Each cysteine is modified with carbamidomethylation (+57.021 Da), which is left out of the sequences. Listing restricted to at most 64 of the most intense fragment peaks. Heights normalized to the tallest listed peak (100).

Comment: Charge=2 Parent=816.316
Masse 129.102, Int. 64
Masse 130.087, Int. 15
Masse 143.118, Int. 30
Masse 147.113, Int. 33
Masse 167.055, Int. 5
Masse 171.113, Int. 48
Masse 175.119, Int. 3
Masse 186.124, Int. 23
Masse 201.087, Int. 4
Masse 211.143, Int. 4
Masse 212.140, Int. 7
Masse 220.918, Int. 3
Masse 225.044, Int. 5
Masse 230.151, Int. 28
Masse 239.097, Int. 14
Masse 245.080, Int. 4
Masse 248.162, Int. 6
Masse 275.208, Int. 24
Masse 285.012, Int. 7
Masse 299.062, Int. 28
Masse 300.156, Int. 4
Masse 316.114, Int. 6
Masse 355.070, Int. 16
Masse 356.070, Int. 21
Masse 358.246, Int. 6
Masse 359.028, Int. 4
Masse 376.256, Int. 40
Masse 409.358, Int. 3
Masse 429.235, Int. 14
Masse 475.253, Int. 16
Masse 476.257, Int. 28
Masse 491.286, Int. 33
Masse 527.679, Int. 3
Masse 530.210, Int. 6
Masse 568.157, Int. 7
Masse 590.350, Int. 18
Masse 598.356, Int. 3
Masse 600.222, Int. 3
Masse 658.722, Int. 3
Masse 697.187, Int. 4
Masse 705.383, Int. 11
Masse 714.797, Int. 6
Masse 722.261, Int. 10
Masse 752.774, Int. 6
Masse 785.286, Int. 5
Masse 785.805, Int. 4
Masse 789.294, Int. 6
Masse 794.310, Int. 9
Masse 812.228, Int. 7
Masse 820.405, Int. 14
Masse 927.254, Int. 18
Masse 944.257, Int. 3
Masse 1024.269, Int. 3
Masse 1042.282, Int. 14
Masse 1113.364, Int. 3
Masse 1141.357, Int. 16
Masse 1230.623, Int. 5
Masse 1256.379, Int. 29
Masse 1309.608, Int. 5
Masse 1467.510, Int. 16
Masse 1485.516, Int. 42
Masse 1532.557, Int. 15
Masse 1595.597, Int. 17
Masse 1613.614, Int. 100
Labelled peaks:
y1: 147.113
y2: 275.208
y3: 376.256
y4: 491.286
y5: 590.350
y6: 705.383
y7: 820.405
y13: 1532.557
b2: 171.113
b3: 300.156
b5: 568.157
b7: 812.228
b8: 927.254
b9: 1042.282
b10: 1141.357
b11: 1256.379
b13: 1485.516
y1-H2O: 129.102
y1-NH3: 130.087
y3-H2O: 358.246
y12-H2O²⁺: 722.261
b9-H2O: 1024.269
b13-H2O: 1467.510
a2: 143.118
int(AE): 201.087
int(TK-H2O): 212.140
int(TK): 230.151
Shortlist:
* VAEDDEDDDVDTKK with a calcium ion in place of two protons (+37.947 Da); the site is not settled [90%]
Measured neutral mass: 1630.617 Da

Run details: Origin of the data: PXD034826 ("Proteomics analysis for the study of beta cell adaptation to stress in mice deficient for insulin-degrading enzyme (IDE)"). The origin of the sample is Mus musculus. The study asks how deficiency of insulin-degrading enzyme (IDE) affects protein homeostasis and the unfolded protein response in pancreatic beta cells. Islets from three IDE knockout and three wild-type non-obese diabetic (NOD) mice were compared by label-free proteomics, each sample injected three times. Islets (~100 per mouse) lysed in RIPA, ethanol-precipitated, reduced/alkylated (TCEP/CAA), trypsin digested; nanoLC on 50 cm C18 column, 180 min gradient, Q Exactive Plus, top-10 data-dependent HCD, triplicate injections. Recorded for this sample: strain: NOD; material: pancreatic islets. The peptides result from digestion with trypsin. The software merged each recognised isotope cluster into one peak at charge 1.